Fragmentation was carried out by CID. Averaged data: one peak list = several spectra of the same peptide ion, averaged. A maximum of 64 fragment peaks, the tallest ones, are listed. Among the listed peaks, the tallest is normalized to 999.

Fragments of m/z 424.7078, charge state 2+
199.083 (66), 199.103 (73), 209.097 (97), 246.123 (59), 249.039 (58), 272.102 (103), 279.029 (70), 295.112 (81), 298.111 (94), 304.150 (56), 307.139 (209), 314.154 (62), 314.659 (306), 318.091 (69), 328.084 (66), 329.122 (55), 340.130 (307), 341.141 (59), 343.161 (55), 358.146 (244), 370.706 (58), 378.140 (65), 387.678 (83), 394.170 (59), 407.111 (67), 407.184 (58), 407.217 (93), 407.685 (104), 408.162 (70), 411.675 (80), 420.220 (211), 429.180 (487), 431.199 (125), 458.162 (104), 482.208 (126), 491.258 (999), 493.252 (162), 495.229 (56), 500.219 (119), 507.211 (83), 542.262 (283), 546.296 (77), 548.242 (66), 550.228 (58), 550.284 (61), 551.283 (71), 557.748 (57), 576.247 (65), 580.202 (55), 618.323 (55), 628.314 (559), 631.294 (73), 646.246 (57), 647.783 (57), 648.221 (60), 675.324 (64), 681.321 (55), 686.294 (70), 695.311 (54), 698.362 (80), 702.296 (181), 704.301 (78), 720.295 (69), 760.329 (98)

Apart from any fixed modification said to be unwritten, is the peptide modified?
Yes, list carbamidomethylation on C6.

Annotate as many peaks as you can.
  307.139 y2 +C[Carbamidomethyl]K
  420.220 y3 +L
  491.258 y4 +A
  628.314 y5 +H
  314.659 y5 2+
  358.146 b3 +GYH
  429.180 b4 +A
  542.262 b5 +L
  702.296 b6 +C[Carbamidomethyl]
  387.678 y6-NH3 2+
  340.130 b3-H2O
  209.097 HA internal
  482.208 HALC[Carbamidomethyl] internal

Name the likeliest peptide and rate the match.
GYHALC[Carbamidomethyl]K [99%]

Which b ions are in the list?
b3, b4, b5 and b6.

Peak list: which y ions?
y2, y3, y4 and y5.

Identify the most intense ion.
Ion y4 is the peak at m/z 491.258: the last 4 residues (ALCK), charge 1+.